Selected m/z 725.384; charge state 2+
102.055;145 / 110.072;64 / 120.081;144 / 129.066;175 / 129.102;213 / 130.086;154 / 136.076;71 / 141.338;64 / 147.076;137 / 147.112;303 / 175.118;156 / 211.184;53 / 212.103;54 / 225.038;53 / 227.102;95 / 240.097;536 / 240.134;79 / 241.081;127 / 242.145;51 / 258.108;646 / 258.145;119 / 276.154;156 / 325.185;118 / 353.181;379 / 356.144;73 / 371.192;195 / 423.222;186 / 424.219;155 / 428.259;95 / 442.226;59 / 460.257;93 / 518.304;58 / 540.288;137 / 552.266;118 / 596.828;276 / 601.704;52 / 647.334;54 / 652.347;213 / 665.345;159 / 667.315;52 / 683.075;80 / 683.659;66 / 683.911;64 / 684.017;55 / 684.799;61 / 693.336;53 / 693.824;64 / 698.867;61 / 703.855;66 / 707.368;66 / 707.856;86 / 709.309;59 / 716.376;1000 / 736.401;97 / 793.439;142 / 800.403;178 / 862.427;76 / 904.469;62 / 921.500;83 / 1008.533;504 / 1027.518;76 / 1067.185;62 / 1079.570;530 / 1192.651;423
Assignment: EQLASQKLEFEK - high, 99%
Modified residues: none
Cleavages seen: 10 of 11
Measured neutral mass: 1448.753 Da
Fragment ions:
- 102.055: a1
- 120.081: Imm-F
- 129.102: y1-H2O
- 130.086: y1-NH3
- 147.112: y1
- 240.097: b2-H2O
- 241.081: b2-NH3
- 258.108: b2
- 258.145: y2-H2O
- 276.154: y2
- 353.181: b3-H2O
- 371.192: b3
- 423.222: y3
- 424.219: b4-H2O
- 442.226: b4
- 540.288: y9²⁺
- 552.266: y4
- 596.828: y10²⁺
- 647.334: y5-H2O
- 652.347: y11-NH3²⁺
- 665.345: y5
- 716.376: p-H2O²⁺
- 793.439: y6
- 904.469: y7-NH3
- 921.500: y7
- 1008.533: y8
- 1079.570: y9
- 1192.651: y10

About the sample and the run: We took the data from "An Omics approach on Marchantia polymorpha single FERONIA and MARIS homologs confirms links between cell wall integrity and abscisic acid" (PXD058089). The biological material was derived from Marchantia polymorpha. Recorded for this sample: run type: fraction series; material: thallus with rhizoids; pooled conditions: Tak-1, Tak-2, Mpfer-1, Mpmri-1; extract: strong cation exchange fractionation; fraction: SCX fraction 7. Peptides were produced with trypsin as the protease. Mass spectrometer: Q Exactive Plus. Fragmentation method: HCD.